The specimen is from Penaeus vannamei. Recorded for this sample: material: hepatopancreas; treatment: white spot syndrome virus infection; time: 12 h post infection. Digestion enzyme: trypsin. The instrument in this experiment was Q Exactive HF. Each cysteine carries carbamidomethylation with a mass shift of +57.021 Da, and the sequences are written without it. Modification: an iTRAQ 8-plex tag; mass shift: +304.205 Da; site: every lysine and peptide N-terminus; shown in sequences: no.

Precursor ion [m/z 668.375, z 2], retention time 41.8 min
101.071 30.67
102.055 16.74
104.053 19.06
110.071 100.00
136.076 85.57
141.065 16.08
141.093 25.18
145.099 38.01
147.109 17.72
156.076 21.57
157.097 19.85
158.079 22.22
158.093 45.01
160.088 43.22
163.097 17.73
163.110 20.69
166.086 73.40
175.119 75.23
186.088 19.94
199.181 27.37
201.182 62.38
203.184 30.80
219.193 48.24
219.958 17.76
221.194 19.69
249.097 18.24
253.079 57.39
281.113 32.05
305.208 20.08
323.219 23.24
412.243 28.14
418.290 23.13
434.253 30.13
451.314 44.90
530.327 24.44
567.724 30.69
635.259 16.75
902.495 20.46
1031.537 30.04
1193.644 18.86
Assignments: [(175.119, "y1 +R"), (530.327, "y4 +ELL"), (902.495, "y8"), (434.253, "b1 +E"), (158.093, "y1-17"), (102.055, "Imm-E")]
Proposed peptide: EASVDELLR, 0.90
PTMs: only the fixed ones
Elemental formula: C50[13C]7H98N15[15N]O20
Calculated mass: 1334.7348 Da
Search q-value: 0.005
From protein: Laminin subunit beta-1 (C7M84_007646, A0A423TBN1)
Observed mass: 1334.735 Da